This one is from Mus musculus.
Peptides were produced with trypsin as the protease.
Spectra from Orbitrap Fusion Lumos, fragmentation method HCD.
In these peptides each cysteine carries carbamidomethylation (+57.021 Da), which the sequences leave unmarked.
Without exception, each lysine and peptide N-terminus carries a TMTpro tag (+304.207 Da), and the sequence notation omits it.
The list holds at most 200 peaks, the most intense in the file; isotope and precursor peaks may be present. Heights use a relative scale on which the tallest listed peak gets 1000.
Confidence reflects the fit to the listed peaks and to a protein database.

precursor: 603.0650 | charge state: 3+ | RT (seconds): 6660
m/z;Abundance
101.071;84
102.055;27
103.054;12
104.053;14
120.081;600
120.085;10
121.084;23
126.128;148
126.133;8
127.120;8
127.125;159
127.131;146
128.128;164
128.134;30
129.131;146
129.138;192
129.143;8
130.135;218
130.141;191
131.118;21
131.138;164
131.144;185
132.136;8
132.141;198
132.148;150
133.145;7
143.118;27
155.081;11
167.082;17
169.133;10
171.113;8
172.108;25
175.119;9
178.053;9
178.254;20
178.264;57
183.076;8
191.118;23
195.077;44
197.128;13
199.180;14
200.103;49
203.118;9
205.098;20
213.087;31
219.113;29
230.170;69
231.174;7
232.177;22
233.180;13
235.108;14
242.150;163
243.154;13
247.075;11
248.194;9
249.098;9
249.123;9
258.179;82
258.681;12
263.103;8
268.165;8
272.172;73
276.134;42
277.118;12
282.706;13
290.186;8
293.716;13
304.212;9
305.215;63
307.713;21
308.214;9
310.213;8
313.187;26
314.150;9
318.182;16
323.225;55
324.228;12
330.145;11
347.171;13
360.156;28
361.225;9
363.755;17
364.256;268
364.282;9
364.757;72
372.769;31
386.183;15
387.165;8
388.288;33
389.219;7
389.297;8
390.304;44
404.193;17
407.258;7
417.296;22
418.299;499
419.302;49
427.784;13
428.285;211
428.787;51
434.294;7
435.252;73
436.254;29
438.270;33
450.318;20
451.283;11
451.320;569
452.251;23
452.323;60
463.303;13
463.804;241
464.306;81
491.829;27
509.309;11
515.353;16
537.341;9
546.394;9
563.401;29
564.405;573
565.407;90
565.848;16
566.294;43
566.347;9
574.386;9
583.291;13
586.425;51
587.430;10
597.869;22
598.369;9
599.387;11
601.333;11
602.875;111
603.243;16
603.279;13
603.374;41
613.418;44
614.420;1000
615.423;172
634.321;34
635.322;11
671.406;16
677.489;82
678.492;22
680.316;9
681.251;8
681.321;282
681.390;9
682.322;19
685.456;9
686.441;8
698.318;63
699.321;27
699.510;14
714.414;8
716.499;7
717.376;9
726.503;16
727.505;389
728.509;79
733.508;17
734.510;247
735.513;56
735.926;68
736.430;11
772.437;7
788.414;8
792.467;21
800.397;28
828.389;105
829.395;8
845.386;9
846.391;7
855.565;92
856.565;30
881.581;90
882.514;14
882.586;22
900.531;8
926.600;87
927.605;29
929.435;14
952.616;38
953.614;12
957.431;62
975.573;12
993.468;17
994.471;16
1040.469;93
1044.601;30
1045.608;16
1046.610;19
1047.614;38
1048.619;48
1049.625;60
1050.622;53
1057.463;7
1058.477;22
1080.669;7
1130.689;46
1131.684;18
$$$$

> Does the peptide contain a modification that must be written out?
No reportable modification.

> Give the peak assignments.
101.071 imm(Q)
120.081 imm(F)
121.084 imm(F)+i
126.128 reporter
126.133 reporter
127.120 reporter
127.125 reporter
127.131 reporter
128.128 reporter
128.134 reporter
129.131 reporter
129.138 reporter
129.143 reporter
130.135 reporter
130.141 reporter
131.138 reporter
131.144 reporter
132.136 reporter
132.141 reporter
132.148 reporter
133.145 reporter
143.118 internal GI-CO
169.133 internal PV-CO
171.113 internal GI
172.108 internal QA-CO
191.118 internal AF-CO
197.128 internal PV
200.103 internal QA
205.098 internal FG
219.113 internal AF
242.150 internal IQ
243.154 internal IQ+i
276.134 internal AFG
282.706 y2(2+)
305.215 tag ion
310.213 internal PVI
313.187 internal IQA
318.182 internal FGI
347.171 internal QAF
389.219 internal AFGI
390.304 a1
404.193 internal QAFG
418.299 b1
419.302 b1+i
434.294 y1-NH3
438.270 internal PVIQ
451.320 y1
452.323 y1+i
509.309 internal PVIQA
515.353 b2
546.394 y2-H2O
564.405 y2
565.407 y2+i
586.425 a3
587.430 a3+i
614.420 b3
615.423 b3+i
677.489 y3
678.492 y3+i
699.510 a4
716.499 y4-H2O
727.505 b4
728.509 b4+i
734.510 y4
735.513 y4+i
855.565 b5
856.565 b5+i
881.581 y5
882.586 y5+i
926.600 b6
927.605 b6+i
952.616 y6
953.614 y6+i
1080.669 y7
1130.689 b8
1131.684 b8+i

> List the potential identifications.
IPVIQAFGILK, probability 0.99

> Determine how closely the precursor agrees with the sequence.
We calculate m/z 603.0616, so the error is +5.7 ppm.

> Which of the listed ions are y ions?
y1, y2, y3, y4, y5, y6 and y7.

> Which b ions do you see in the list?
b1, b2, b3, b4, b5, b6 and b8.